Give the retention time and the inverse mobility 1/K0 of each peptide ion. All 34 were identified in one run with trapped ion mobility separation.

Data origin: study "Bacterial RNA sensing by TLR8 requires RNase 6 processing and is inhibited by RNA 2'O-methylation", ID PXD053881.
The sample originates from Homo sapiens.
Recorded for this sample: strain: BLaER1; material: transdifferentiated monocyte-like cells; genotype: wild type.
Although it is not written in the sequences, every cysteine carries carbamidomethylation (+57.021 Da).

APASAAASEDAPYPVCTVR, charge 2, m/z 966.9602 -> 1/K0 1.132, RT 43.0 min
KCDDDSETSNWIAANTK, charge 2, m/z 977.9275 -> 1/K0 1.107, RT 32.4 min
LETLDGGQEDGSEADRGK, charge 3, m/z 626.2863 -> 1/K0 0.880, RT 15.2 min
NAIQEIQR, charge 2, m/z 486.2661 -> 1/K0 0.825, RT 17.3 min
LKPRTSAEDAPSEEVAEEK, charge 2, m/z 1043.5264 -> 1/K0 1.192, RT 35.2 min
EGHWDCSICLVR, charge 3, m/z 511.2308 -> 1/K0 0.760, RT 48.4 min
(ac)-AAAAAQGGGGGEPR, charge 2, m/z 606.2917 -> 1/K0 0.947, RT 14.3 min
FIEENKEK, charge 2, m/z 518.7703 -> 1/K0 0.865, RT 6.4 min
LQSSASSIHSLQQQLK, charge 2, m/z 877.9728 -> 1/K0 1.119, RT 37.0 min
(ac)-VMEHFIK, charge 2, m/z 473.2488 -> 1/K0 0.817, RT 50.1 min
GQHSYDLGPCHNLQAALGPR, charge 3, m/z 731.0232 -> 1/K0 0.893, RT 45.1 min
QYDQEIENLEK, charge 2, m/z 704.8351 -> 1/K0 0.976, RT 40.9 min
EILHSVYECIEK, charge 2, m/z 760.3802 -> 1/K0 1.009, RT 51.6 min
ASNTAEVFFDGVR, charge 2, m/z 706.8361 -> 1/K0 0.957, RT 54.5 min
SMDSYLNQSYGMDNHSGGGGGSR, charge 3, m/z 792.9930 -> 1/K0 0.901, RT 41.4 min
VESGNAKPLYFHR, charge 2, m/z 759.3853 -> 1/K0 1.039, RT 13.5 min
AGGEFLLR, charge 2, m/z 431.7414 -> 1/K0 0.766, RT 39.2 min
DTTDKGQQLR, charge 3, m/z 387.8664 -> 1/K0 0.700, RT 4.6 min
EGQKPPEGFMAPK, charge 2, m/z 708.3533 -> 1/K0 0.964, RT 22.8 min
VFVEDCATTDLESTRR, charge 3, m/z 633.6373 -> 1/K0 0.871, RT 41.6 min
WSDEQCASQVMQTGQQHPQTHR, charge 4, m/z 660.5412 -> 1/K0 0.870, RT 29.9 min
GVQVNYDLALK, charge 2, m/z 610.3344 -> 1/K0 0.912, RT 54.4 min
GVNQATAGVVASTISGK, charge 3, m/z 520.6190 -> 1/K0 0.841, RT 47.4 min
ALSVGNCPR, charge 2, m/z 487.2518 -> 1/K0 0.838, RT 35.5 min
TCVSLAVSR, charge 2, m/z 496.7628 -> 1/K0 0.834, RT 24.7 min
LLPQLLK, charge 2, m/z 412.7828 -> 1/K0 0.758, RT 54.5 min
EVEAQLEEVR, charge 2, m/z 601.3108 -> 1/K0 0.901, RT 43.8 min
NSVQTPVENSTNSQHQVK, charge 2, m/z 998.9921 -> 1/K0 1.150, RT 10.6 min
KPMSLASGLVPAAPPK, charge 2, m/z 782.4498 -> 1/K0 1.049, RT 49.3 min
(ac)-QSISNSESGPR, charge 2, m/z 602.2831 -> 1/K0 0.884, RT 9.5 min
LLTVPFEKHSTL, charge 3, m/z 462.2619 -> 1/K0 0.788, RT 35.1 min
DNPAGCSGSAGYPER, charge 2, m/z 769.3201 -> 1/K0 0.968, RT 14.6 min
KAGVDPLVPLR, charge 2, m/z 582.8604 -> 1/K0 0.909, RT 37.0 min
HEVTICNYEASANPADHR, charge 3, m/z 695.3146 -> 1/K0 0.944, RT 26.7 min